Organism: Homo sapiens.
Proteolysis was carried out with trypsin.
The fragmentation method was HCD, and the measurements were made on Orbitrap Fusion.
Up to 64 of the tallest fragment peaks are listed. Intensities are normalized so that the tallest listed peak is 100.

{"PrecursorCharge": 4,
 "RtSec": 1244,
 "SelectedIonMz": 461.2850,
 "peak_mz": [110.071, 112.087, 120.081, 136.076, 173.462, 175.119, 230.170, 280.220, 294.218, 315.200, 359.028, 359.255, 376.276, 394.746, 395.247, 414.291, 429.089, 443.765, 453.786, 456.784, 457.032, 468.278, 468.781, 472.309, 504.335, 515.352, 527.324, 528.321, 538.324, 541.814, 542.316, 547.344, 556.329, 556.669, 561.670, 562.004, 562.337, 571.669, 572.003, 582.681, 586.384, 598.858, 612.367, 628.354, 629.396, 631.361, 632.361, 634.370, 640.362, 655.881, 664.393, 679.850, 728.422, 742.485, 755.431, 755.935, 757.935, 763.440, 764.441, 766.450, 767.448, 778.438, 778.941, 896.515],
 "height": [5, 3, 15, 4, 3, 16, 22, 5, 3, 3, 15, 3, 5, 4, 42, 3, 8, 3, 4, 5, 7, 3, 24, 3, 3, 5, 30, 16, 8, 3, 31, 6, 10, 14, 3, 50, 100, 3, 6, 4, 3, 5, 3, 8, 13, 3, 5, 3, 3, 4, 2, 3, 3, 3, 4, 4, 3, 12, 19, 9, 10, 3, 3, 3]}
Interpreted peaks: 175.119 y1 +R; 453.786 y5^2; 527.324 y6^2 +F; 628.354 y8^2 +SD; 294.218 b1^2 +[TMT6plex]-K[TMT6plex]; 395.247 b3^2 +SD; 468.781 b4^2 +F; 542.316 b5^2 +F; 598.858 b6^2 +I; 655.881 b7^2 +N; 556.669 b8^3 +K[TMT6plex]; 515.352 y2-17; 629.396 y3-17; 315.200 y3-17^2; 456.784 p-18^4; 457.032 p-17^4; 112.087 Imm-R-17; 120.081 Imm-F; 230.170 intact tag
Likeliest peptide: [TMT6plex]-K[TMT6plex]SDFFINK[TMT6plex]R, very high, 99%
Modifications: a TMT 6/10/11-plex tag on the N-terminus, a TMT 6/10/11-plex tag on K1 and a TMT 6/10/11-plex tag on K8; Elemental formula: C77[13C]12H143N18[15N]3O20; Monoisotopic mass: 1841.1132 Da; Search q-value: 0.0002; Taxon: Homo sapiens; Order not shown by the fragments: S2-D3